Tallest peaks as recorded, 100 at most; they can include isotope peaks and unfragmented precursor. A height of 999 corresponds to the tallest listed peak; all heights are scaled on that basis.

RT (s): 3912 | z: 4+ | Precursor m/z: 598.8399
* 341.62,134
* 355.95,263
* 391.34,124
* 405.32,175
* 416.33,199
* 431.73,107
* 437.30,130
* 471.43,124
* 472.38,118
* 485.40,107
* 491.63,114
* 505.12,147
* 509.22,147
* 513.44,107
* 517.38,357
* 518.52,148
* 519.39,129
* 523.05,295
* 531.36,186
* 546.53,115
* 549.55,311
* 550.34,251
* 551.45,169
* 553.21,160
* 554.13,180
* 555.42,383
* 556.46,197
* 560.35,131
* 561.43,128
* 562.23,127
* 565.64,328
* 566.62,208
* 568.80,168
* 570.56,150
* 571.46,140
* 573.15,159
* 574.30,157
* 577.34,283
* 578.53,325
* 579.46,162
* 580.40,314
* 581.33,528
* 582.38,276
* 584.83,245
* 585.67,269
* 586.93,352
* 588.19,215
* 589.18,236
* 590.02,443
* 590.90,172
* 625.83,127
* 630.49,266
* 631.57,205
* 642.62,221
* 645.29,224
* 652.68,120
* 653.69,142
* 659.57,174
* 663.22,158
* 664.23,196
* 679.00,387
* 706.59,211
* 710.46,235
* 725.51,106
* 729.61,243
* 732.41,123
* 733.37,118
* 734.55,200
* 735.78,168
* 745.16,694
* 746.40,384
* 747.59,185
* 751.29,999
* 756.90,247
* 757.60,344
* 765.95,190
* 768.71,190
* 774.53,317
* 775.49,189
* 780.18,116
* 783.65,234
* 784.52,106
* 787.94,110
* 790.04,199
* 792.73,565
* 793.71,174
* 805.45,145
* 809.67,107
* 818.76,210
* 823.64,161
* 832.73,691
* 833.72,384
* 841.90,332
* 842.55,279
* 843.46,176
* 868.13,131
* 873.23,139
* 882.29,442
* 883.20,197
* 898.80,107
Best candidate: AAGM[Oxidation]HLIVATQRPSVDVITGVIK [almost certain]
PTMs: oxidation on M4; Formula: C105H182N30O31S; Monoisotopic mass: 2391.3308 Da; Precursor error: -0.1 ppm; Explained intensity: 23%; Backbone bonds with an ion: 12 of 22; Order not fixed by the main ion series: A1-L6, R12-S14, V15-D16, V21-K23
Matched peaks:
y4: 416.33
y5: 517.38
y5 isotope: 518.52
b11(2+) or b16(3+): 555.42
y6: 630.49
y12(2+): 642.62
b20(3+): 679.00
y13(2+): 706.59
b7: 710.46
b14(2+): 725.51
y7: 729.61
y14(2+): 756.90
y15(2+): 792.73
b16(2+): 832.73
y16(2+): 841.90
b17(2+): 882.29
y17(2+): 898.80

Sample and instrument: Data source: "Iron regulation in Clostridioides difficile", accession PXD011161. The sample was taken from Clostridioides difficile 050-P50-2011. The study examines how Clostridioides difficile adapts to iron limitation and what role the ferric uptake regulator Fur plays, using transcriptomics, proteomics and metabolomics. Wild type and a fur mutant were grown in minimal medium with low (0.2 µM) or high (15 µM) iron and harvested in exponential phase. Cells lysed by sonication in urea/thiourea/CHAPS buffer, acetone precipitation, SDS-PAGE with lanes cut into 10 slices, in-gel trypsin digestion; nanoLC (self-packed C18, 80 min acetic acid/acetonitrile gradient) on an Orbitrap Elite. Sample conditions: material: cells (cytoplasmic proteome); genotype: wild type; treatment: low iron; dose: 0.2 µM iron; time: exponential growth phase; medium: Clostridium difficile minimal medium (CDMM). Proteins were subjected to digestion with trypsin. The mass spectrometer used was LTQ Orbitrap Elite, with CID as the fragmentation method. MS2 resolution: low (0.5 m/z tolerance).